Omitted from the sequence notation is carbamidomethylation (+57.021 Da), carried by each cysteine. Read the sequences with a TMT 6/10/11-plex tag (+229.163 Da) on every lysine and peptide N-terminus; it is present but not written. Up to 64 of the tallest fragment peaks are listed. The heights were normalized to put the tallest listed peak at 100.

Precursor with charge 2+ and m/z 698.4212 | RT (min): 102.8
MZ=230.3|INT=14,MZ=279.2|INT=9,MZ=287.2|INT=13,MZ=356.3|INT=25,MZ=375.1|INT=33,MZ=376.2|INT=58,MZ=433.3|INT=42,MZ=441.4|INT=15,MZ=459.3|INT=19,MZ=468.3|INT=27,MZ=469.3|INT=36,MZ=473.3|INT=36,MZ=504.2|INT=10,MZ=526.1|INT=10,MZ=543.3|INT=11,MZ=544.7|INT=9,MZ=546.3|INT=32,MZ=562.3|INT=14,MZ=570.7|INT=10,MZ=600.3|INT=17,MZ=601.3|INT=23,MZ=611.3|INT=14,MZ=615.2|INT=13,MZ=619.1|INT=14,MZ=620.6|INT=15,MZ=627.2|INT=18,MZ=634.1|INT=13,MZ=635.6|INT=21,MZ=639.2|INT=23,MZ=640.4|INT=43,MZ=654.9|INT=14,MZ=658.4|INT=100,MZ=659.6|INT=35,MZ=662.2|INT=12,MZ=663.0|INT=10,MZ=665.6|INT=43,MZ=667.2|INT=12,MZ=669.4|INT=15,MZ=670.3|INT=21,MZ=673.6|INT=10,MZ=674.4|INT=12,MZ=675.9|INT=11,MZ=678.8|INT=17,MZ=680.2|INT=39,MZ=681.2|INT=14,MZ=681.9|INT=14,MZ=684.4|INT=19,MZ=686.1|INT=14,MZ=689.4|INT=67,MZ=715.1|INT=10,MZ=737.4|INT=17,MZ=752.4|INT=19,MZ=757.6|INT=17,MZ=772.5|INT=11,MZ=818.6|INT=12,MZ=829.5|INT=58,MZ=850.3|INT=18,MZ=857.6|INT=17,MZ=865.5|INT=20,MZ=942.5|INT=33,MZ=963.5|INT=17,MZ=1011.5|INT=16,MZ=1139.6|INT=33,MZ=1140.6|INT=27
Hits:
1. GS[Phospho]IGLLLGK	99%
Modifications: phosphorylation on S2
Chemical formula: C55[13C]8H113N12[15N]2O18P
Intensity explained: 36%
Backbone bonds with an ion: 8 of 8
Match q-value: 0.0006
Source protein: Angiomotin-like protein 1 (AMOTL1, Q8IY63)
Protein positions: 827-835
Neutral mass: 1394.828 Da
Residues whose order the peaks leave open: none
Peak annotations: 376.2 -> y1, 433.3 -> y2, 546.3 -> y3, 772.5 -> y5, 829.5 -> y6, 942.5 -> y7, 287.2 -> b1, 737.4 -> b5, 850.3 -> b6, 963.5 -> b7, 1011.5 -> y8-H3PO4, 356.3 -> b2-H3PO4, 469.3 -> b3-H3PO4, 526.1 -> b4-H3PO4, 639.2 -> b5-H3PO4, 752.4 -> b6-H3PO4, 865.5 -> b7-H3PO4, 689.4 -> prec-H2O^2+

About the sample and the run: Sample organism: Homo sapiens. Experimental condition: strain: HEK293T; material: cells; extract: phosphopeptide enrichment (Fe-NTA); fraction: 1. Proteins were subjected to digestion with trypsin. Spectra were acquired by CID fragmentation; the instrument was Orbitrap Fusion Lumos. Fragment masses are of low resolution, good to about 0.5 m/z.